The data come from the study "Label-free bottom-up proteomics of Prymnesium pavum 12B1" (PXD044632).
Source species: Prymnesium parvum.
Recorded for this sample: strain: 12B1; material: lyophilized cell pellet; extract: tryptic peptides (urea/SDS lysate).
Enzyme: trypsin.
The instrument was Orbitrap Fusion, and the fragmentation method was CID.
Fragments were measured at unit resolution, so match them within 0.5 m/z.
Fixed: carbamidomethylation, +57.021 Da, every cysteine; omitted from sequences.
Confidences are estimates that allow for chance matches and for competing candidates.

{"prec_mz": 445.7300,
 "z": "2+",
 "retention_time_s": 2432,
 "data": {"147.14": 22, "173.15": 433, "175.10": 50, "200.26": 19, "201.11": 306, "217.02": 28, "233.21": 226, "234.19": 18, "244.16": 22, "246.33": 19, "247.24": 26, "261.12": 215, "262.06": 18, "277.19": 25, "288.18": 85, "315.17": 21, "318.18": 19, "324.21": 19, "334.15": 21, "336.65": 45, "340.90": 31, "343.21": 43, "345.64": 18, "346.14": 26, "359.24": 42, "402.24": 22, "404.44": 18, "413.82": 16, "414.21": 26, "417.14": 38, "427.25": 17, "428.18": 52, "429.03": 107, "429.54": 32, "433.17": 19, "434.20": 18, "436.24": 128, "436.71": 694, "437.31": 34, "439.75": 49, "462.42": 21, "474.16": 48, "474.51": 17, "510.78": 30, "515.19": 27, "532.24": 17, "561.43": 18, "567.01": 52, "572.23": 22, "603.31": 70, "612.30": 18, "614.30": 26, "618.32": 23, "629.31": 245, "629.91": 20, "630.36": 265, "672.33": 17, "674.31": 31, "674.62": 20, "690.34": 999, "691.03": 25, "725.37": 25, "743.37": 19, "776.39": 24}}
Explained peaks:
175.10: y1
359.24: y3
690.34: y6
402.24: y7++
201.11: b2
417.14: b4
532.24: b5
173.15: a2
288.18: b3 or y2
436.71: parent-H2O++
Best match: SLSEDALR [99%]
PTMs: none
Molecular formula: C36H63N11O15
Calculated monoisotopic mass: 889.4505 Da
Matched intensity: 52%
Bond coverage: 5 of 7
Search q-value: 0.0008
Source protein: PH domain-containing protein (AB1Y20_002775, A0AB34JCS0)
Neutral mass: 889.445 Da